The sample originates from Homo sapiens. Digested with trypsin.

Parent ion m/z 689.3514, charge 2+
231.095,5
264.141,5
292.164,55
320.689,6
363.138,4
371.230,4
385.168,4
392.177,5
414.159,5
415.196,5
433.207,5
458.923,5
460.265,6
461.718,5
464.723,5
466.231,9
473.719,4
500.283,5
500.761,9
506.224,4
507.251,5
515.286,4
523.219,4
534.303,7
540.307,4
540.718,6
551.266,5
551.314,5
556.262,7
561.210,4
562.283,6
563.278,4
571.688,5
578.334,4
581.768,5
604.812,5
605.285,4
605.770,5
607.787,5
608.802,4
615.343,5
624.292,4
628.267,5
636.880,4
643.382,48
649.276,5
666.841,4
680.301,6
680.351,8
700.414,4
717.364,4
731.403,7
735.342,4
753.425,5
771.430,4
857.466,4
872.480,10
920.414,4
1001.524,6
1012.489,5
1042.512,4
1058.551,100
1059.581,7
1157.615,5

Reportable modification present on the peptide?
Reportable modification: yes; carbamidomethylation on the N-terminus.

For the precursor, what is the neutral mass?
1376.688 Da, which is the difference m/z − 1.00728 multiplied by 2.

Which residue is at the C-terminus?
Residue: lysine (K).

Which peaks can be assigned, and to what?
643.382  y6
771.430  y7
872.480  y8
1001.524  y9
1058.551  y10
1157.615  y11
506.224  b4
735.342  b6
371.230  y3-NH3
753.425  y7-H2O
292.164  a2
680.351  parent-H2O²⁺
231.095  int ET

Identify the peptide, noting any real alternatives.
[+57.0215]-YVGETQPTGQIK
Estimated probability: 0.85
Alternatives: something unlisted - 0.15

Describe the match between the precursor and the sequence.
The expected m/z is 689.3541, making the error -3.9 ppm.

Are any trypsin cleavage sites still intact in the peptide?
None were missed.